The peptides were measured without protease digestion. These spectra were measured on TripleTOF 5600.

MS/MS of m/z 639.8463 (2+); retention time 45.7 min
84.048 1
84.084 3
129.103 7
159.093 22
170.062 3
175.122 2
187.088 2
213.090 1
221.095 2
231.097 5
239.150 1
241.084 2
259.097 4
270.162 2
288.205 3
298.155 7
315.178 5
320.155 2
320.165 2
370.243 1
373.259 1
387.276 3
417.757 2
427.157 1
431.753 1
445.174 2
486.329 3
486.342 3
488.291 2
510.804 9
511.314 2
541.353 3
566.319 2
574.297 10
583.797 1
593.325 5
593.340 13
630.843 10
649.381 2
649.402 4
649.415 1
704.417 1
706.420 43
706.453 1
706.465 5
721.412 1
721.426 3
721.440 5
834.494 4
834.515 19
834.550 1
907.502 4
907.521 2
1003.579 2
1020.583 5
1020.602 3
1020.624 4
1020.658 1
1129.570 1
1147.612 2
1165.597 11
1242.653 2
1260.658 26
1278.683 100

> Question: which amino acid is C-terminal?
Leucine or isoleucine [L/I].

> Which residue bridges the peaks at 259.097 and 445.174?
Gap of 186.077 observed, consistent with residue mass 186.079 for tryptophan (W).

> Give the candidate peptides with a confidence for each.
EEWKGYVVRI [very strong]

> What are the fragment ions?
159.093: immonium W
231.097: a(2)
241.084: b(2)-H2O
259.097: b(2)
288.205: y(2)
370.243: y(3)-NH3
387.276: y(3)
417.757: y(7)^2
427.157: b(3)-H2O
445.174: b(3)
486.342: y(4)
510.804: y(8)^2
566.319: y(9)-H2O^2
574.297: b(9)^2
630.843: p-H2O^2
649.402: y(5)
706.420: y(6)
834.515: y(7)
1003.579: y(8)-NH3
1020.602: y(8)
1129.570: b(9)-H2O
1147.612: b(9)
1278.683: p

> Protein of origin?
Small ribosomal subunit protein eS6 (RPS6, P62753), residues 43 to 52.